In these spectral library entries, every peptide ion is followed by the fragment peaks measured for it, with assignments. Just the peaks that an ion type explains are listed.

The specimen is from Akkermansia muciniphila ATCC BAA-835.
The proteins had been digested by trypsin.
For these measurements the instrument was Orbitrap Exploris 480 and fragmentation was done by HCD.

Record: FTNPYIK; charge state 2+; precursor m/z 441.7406
	120.08 ... 1000 (imm. F)
	129.10 ... 249 (y1-H2O+)
	130.09 ... 63 (y1-NH3+)
	136.08 ... 49 (imm. Y)
	147.11 ... 136 (y1+)
	212.10 ... 38 (internal NP)
	216.10 ... 40 (internal TN)
	221.13 ... 259 (a2+)
	231.11 ... 62 (b2-H2O+)
	233.13 ... 41 (internal PY-CO)
	249.12 ... 82 (b2+)
	260.20 ... 80 (y2+)
	261.13 ... 109 (internal PY)
	345.16 ... 28 (b3-H2O+)
	375.17 ... 112 (internal NPY)
	423.26 ... 49 (y3+)
	476.21 ... 57 (internal TNPY)
	488.25 ... 34 (internal NPYI)
	520.31 ... 347 (y4+)
	617.33 ... 57 (y5-NH3+)
	634.36 ... 282 (y5+)
	735.40 ... 321 (y6+)
Conf.: 0.99

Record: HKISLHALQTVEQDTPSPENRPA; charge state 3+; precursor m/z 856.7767
	110.07 ... 193 (imm. H)
	266.16 ... 106 (b2+)
	342.18 ... 96 (y6++)
	379.24 ... 59 (b3+)
	394.23 ... 99 (b7++)
	434.22 ... 153 (y8++)
	450.78 ... 96 (b8++)
	457.25 ... 87 (y4+)
	484.74 ... 72 (y9++)
	514.80 ... 171 (b9++)
	556.32 ... 220 (b10-H2O++)
	565.33 ... 192 (b10++)
	605.86 ... 199 (b11-H2O++)
	614.86 ... 210 (b11++)
	679.38 ... 276 (b12++)
	683.35 ... 288 (y6+)
	716.42 ... 84 (b6+)
	743.41 ... 179 (b13++)
	770.38 ... 107 (y7+)
	787.46 ... 84 (b7+)
	791.92 ... 54 (b14-H2O++)
	792.42 ... 57 (b14-NH3++)
	800.92 ... 216 (b14++)
	842.45 ... 108 (b15-H2O++)
	842.95 ... 131 (b15-NH3++)
	851.10 ... 321 (precursor-NH3+++)
	867.43 ... 1000 (y8+)
	900.54 ... 101 (b8+)
	968.48 ... 290 (y9+)
	1028.60 ... 63 (b9+)
	1083.50 ... 217 (y10+)
	1211.56 ... 172 (y11+)
	1340.61 ... 223 (y12+)
	1357.76 ... 61 (b12+)
Conf.: 0.99

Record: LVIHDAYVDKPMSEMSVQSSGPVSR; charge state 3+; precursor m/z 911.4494
	110.07 ... 325 (imm. H)
	175.12 ... 150 (y1+)
	185.16 ... 266 (a2+)
	213.16 ... 430 (b2+)
	244.13 ... 113 (internal DK)
	251.15 ... 169 (internal IH)
	253.09 ... 150 (internal HD)
	262.15 ... 119 (y2+)
	366.18 ... 143 (internal IHD)
	435.31 ... 150 (a4+)
	445.18 ... 106 (internal PMSE)
	458.27 ... 130 (y4+)
	463.30 ... 287 (b4+)
	515.29 ... 278 (y5+)
	578.33 ... 303 (b5+)
	602.33 ... 364 (y6+)
	649.37 ... 301 (b6+)
	689.36 ... 833 (y7+)
	789.87 ... 364 (y15++)
	799.89 ... 146 (b14++)
	800.40 ... 204 (y8-NH3+)
	803.04 ... 428 (y22+++)
	812.43 ... 354 (b7+)
	817.42 ... 1000 (y8+)
	853.91 ... 236 (y16++)
	865.42 ... 124 (b15++)
	900.43 ... 111 (b16-NH3++)
	905.45 ... 129 (precursor-H2O+++)
	905.78 ... 244 (precursor-NH3+++)
	916.48 ... 431 (y9+)
	958.47 ... 96 (b17++)
	960.96 ... 113 (y18++)
	1003.52 ... 763 (y10+)
	1026.52 ... 393 (b9+)
	1042.49 ... 194 (y19++)
	1078.02 ... 267 (y20++)
	1134.56 ... 419 (y11+)
	1135.53 ... 760 (y21++)
	1154.62 ... 198 (b10+)
	1204.06 ... 397 (y22++)
	1260.61 ... 180 (y23++)
	1263.60 ... 200 (y12+)
	1350.63 ... 330 (y13+)
	1578.73 ... 332 (y15+)
Conf.: 0.99

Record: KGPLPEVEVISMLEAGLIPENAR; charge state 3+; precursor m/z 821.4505
	104.05 ... 211 (imm. M)
	143.12 ... 57 (internal GL-CO)
	171.11 ... 54 (internal GL)
	175.12 ... 110 (y1+)
	243.14 ... 82 (internal LE)
	360.20 ... 51 (y3+)
	566.33 ... 185 (b11-H2O++)
	566.82 ... 277 (b11-NH3++)
	569.27 ... 69 (y5-NH3+)
	575.33 ... 141 (b11++)
	586.29 ... 1000 (y5+)
	631.84 ... 110 (b12-H2O++)
	632.34 ... 177 (b12-NH3++)
	699.38 ... 343 (y6+)
	761.92 ... 54 (b14++)
	762.41 ... 96 (b14++ isotope)
	812.46 ... 169 (y7+)
	850.46 ... 98 (b8+)
	869.48 ... 486 (y8+)
	940.52 ... 274 (y9+)
	949.53 ... 170 (b9+)
	985.51 ... 129 (y18++)
	1051.54 ... 80 (y10-H2O+)
	1062.61 ... 109 (b10+)
	1063.62 ... 122 (b10+ isotope)
	1069.57 ... 193 (y10+)
	1131.64 ... 158 (b11-H2O+)
	1132.61 ... 239 (b11-NH3+)
	1149.64 ... 100 (b11+)
	1182.64 ... 51 (y11+)
	1183.65 ... 54 (y11+ isotope)
	1280.70 ... 136 (b12+)
Conf.: 0.99